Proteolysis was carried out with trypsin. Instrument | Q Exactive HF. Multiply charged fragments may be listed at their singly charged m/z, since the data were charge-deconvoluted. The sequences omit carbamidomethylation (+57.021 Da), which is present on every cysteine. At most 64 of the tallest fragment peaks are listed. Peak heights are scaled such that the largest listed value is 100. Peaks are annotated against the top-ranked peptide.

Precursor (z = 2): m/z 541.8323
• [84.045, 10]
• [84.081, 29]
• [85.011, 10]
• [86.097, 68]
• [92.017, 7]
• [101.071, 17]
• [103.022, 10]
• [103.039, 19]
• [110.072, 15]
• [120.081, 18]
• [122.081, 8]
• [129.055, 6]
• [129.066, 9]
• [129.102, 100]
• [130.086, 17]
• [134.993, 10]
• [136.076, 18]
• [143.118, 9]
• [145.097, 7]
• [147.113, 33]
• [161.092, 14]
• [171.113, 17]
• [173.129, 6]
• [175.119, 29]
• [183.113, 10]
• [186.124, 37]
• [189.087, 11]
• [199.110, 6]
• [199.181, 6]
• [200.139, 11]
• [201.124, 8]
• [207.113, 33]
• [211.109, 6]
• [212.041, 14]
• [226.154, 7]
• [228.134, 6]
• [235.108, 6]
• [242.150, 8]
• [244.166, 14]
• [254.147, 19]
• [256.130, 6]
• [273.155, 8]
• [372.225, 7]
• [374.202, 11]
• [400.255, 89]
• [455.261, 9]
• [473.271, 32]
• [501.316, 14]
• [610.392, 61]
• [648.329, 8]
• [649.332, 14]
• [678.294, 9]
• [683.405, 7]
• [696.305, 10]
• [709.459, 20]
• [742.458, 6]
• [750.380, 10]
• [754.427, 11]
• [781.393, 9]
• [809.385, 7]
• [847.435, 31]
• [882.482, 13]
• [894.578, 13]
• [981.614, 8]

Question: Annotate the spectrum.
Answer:
m/z 84.08: Imm-K-NH3
m/z 86.10: Imm-L/I
m/z 129.10: y1-H2O
m/z 130.09: y1-NH3
m/z 147.11: y1
m/z 161.09: a2
m/z 189.09: b2
m/z 228.13: b5-H2O^2
m/z 273.16: internal SGK
m/z 372.23: internal SGKV
m/z 374.20: b4
m/z 400.26: y4
m/z 455.26: b5-H2O
m/z 473.27: b5
m/z 610.39: y6
m/z 683.41: b7
m/z 709.46: y7
m/z 894.58: y9
m/z 981.61: y10

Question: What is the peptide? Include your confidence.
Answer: TSGKVPIPGVK
Conf.: 99%
Other candidates: none

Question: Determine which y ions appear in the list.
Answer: y1, y4, y6, y7, y9 and y10.